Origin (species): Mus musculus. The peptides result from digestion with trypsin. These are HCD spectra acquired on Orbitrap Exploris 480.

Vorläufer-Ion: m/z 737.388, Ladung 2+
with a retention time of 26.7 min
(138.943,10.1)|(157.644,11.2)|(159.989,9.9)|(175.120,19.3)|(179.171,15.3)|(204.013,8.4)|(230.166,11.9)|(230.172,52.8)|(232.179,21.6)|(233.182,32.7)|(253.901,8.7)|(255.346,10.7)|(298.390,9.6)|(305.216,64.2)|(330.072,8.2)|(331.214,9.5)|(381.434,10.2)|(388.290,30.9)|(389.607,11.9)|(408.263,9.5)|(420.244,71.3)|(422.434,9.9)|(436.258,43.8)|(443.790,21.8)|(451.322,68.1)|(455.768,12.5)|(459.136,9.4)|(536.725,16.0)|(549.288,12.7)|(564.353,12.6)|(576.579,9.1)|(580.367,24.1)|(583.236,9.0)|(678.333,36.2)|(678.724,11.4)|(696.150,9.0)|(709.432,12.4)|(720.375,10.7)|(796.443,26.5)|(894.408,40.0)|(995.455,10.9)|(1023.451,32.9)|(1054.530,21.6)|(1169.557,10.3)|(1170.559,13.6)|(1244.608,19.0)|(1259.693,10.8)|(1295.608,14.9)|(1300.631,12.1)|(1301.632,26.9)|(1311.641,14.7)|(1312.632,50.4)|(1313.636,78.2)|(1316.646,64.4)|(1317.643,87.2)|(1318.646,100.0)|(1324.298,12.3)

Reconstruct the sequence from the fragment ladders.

The precursor has m/z 737.388 and charge 2+, which gives a neutral mass of 1472.761 Da.

Starting from water plus a proton (19.018), the y series reads from the C-terminus:
y1 451.322: +432.304 = K(+304.21)
y2 580.367: +129.045 = E
y4 796.443: +216.076 = a gap that may be C + L/I, or D + T, or E + S (this step gives no order)
y6 1054.530: +258.087 = maybe E + E
Mass difference, last y ion to MH+: 419.24 = D with the terminal +304.21

The b ladder begins at 1.007 (a proton) and is read from the N-terminus:
b1 420.244: +419.237 = D with the terminal +304.21
b2 549.288: +129.044 = E
b3 678.333: +129.045 = E
b5 894.408: +216.075 = a gap that may be C + L/I, or D + T, or E + S (this step gives no order)
b6 1023.451: +129.043 = E
Going from the last b ion to the whole peptide (MH+ minus water): 432.31 = K(+304.21)

Result: [TMTpro]-DEE{216.075}EK[TMTpro], incomplete where a mass is shown.

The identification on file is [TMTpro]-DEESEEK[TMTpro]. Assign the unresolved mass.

216.075 Da is SE, whose residues add up to 216.075.
Its calculated mass is 1472.749 Da, and the precursor gives 1472.761.

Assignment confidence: 0.90
Interpreted peaks: {"305.22": "whole tag", "420.24": "b1", "451.32": "y1", "549.29": "b2", "580.37": "y2", "678.33": "b3", "796.44": "y4", "894.41": "b5", "995.46": "a6", "1023.45": "b6", "1054.53": "y6"}